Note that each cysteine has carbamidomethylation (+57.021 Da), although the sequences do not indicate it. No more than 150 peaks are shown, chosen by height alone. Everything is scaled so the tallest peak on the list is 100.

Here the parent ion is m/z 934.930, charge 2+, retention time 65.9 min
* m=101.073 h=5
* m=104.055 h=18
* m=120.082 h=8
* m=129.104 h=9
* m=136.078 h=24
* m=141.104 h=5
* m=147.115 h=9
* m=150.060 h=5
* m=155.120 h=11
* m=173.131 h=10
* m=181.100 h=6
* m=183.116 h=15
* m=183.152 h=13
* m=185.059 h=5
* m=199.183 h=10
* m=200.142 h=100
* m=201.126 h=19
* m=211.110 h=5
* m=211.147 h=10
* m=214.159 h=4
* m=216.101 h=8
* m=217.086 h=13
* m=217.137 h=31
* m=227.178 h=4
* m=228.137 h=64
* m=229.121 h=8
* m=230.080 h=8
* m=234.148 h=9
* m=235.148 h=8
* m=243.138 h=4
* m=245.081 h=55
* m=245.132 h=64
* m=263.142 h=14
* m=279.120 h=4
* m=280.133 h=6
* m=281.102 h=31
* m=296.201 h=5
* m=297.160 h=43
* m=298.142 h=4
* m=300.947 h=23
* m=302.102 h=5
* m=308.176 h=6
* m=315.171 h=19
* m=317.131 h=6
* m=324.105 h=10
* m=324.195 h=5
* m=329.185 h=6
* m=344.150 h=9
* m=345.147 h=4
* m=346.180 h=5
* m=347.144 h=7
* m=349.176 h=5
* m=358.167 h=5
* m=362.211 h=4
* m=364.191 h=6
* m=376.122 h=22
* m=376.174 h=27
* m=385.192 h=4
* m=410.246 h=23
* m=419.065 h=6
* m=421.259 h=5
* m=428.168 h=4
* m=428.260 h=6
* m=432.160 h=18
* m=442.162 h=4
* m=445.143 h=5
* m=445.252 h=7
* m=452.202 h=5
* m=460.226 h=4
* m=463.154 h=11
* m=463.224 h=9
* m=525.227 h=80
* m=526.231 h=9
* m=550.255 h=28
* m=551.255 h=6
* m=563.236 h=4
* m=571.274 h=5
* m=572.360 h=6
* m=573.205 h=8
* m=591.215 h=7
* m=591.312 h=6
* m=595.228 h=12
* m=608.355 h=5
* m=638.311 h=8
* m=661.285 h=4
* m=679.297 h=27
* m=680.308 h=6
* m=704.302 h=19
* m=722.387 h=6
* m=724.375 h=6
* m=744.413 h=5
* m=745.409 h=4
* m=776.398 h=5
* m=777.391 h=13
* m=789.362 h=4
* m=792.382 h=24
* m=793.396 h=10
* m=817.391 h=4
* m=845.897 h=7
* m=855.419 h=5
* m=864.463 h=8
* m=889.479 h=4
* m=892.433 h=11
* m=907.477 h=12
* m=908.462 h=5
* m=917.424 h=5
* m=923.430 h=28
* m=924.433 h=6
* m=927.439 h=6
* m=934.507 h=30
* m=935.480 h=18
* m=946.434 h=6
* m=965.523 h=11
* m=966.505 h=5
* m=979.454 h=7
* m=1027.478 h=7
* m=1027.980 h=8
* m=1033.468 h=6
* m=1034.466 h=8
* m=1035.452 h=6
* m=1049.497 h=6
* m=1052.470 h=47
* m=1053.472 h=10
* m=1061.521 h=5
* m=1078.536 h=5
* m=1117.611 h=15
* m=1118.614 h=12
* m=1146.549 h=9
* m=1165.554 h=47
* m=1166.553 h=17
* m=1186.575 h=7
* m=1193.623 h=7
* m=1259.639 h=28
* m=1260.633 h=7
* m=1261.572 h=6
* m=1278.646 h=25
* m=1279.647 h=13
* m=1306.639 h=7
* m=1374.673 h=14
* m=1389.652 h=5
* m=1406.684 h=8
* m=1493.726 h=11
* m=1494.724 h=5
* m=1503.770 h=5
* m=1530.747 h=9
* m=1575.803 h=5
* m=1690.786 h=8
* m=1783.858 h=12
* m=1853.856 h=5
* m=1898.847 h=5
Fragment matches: 147.115 y1, 234.148 y2, 349.176 y3, 463.224 y4, 550.255 y5, 679.297 y6, 792.382 y7, 923.430 y8, 1052.470 y9, 1165.554 y10, 1278.646 y11, 1406.684 y12, 1493.726 y13, 245.081 b2, 376.122 b3, 463.154 b4, 591.215 b5, 704.302 b6, 817.391 b7, 946.434 b8, 129.104 y1-H2O, 661.285 y6-H2O, 1034.466 y9-H2O, 1035.452 y9-NH3, 445.143 b4-H2O, 573.205 b5-H2O, 217.086 a2, 329.185 internal-SQL, 347.144 internal-MSQ, 460.226 internal-MSQL, 101.073 imm(Q), 104.055 imm(M), 551.255 y5 M+1, 924.433 y8 M+1, 1053.472 y9 M+1, 1166.553 y10 M+1, 1279.647 y11 M+1, 1494.724 y13 M+1
Peptide call: DEMSQLLEMLESNDSK (secure, 99%)
Mods: none
Chemical formula: C75H125N19O32S2
Monoisotopic mass: 1867.8179 Da
Intensity explained: 30%
Bond coverage: 14 of 15
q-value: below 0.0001

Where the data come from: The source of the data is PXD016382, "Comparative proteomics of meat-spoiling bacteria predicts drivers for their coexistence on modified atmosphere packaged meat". Sample conditions: material: bacterial cells; medium: meat simulation medium; time: exponential growth phase. The protease used was trypsin. Fragmentation was carried out by HCD, with Q Exactive HF-X as the instrument.